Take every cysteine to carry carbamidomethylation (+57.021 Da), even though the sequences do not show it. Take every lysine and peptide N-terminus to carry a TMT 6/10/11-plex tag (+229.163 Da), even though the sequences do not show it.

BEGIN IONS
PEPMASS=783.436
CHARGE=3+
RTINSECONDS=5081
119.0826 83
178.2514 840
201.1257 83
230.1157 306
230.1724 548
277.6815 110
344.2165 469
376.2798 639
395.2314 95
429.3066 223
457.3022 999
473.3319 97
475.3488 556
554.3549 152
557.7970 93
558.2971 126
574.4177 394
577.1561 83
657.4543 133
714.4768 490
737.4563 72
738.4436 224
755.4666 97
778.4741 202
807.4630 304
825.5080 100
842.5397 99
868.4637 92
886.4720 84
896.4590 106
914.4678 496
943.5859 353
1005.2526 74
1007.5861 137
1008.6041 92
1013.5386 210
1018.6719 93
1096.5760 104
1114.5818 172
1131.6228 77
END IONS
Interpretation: NLPP[Oxidation]SCVTQVTQGM[Oxidation]VVK
Confidence in the match: likely, 70%
Explained peaks: y1 +K at 376.2798, y2 +V at 475.3488, y3 +V at 574.4177, y5 +GM[Oxidation] at 778.4741, y7 +TQ at 1007.5861, b1 +N at 344.2165, b2 +L at 457.3022, b3 +P at 554.3549, b6 +P[Oxidation]SC at 914.4678, b7 +V at 1013.5386, b8 +T at 1114.5818, y4-64 at 657.4543, y5-64 at 714.4768, y6-64 at 842.5397, y7-64 at 943.5859, b6-18 at 896.4590, b8-18 at 1096.5760, a2 at 429.3066, a6 at 886.4720, int VT at 201.1257, int TQ at 230.1157, cleaved tag at 230.1724

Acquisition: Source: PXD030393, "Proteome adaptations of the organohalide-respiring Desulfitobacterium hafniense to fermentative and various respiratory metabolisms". Organism(s): Desulfitobacterium hafniense DCB-2. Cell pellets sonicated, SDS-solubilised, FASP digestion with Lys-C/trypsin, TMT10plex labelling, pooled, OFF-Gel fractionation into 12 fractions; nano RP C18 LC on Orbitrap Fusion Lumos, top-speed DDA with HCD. The sample: strain: DCB-2; material: cells; extract: OFF-Gel peptide fraction; fraction: 11. Digestion was done with trypsin. Data were collected with HCD fragmentation on Orbitrap Fusion Lumos.